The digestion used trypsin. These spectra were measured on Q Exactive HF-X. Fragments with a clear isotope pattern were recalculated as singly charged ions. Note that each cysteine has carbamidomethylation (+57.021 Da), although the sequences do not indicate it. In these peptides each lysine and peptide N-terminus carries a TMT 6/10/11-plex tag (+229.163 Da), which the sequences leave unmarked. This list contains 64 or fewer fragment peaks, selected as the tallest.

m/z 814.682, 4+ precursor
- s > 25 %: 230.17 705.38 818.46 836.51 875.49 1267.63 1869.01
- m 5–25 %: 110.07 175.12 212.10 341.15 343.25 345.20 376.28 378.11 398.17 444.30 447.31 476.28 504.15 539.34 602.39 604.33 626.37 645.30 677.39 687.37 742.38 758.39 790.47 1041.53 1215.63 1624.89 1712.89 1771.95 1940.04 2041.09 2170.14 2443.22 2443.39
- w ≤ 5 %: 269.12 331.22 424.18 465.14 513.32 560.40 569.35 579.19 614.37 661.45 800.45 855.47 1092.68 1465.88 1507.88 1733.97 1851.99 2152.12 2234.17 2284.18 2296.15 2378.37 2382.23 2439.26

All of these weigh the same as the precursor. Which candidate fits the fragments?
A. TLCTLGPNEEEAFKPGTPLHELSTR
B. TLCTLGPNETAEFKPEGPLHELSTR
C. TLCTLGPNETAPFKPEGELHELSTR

Candidate C: TLCTLGPNETAPFKPEGELHELSTR. The b and y ions that match come to 14 for A, 16 for B and 20 for C.

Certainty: almost certain, 99%
Peak assignments:
110.07,immonium H
175.12,y1
212.10,int PN
230.17,intact tag
269.12,int GPN
331.22,b1
341.15,int PNE
398.17,int GPNE
444.30,b2
476.28,y4
602.39,int PFK
604.33,b3
677.39,a4
687.37,b4-H2O
705.38,b4
742.38,y6
790.47,a5
800.45,b5-H2O
818.46,b5
855.47,y7
875.49,b6
1041.53,y9
1215.63,b9
1267.63,y11
1624.89,y12
1771.95,y13
1851.99,y14-NH3
1869.01,y14
1940.04,y15
2041.09,y16
2152.12,y17-H2O
2170.14,y17
2284.18,y18